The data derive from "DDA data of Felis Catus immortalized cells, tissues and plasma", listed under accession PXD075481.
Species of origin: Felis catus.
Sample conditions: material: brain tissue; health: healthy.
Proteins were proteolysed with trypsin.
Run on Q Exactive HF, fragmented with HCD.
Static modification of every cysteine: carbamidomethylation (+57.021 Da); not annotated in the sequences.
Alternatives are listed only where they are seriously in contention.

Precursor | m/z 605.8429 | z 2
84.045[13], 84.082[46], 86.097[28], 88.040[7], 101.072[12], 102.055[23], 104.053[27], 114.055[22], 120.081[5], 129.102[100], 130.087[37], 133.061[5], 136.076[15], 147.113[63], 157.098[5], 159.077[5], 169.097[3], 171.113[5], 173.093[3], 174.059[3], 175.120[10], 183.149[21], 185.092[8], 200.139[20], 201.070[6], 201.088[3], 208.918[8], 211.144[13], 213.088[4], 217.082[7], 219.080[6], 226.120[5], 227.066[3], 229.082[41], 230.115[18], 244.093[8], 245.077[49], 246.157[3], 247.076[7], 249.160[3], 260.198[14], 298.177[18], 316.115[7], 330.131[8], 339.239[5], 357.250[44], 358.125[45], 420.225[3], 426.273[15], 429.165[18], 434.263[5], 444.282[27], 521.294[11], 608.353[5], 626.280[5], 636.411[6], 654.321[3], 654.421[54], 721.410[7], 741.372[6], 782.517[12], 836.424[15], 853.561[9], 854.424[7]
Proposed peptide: [Acetyl]-ADEAKPISPLK
Conf.: firm, 99%
Modifications: acetylation on the N-terminus | Calculated monoisotopic mass: 1209.6605 Da | Intensity explained: 80% | Protein match: Solute carrier family 25 member 20 (SLC25A20, A0ABI8AT07) | Position in protein: 2-12 | Organism: Felis catus | Neutral mass: 1209.671 Da | Stretches of unproven order: P6-I7
Peak labels: 84.045 imm. E-H2O | 84.082 imm. K-NH3 | 86.097 imm. L/I | 88.040 imm. D | 102.055 imm. E | 114.055 b1 | 129.102 y1-H2O | 130.087 y1-NH3 | 147.113 y1 | 157.098 SP-CO internal | 183.149 PI-CO internal | 185.092 SP internal | 200.139 AK internal | 201.088 a2 | 211.144 PI internal | 217.082 DE-CO internal | 227.066 DE-H2O internal | 229.082 b2 | 245.077 DE internal | 260.198 y2 | 298.177 PIS internal | 316.115 DEA internal | 330.131 a3 | 339.239 y3-H2O | 357.250 y3 | 358.125 b3 | 426.273 y4-H2O | 429.165 b4 | 444.282 y4 | 636.411 y6-H2O | 654.421 y6 | 782.517 y7 | 836.424 b8-H2O | 853.561 y8 | 854.424 b8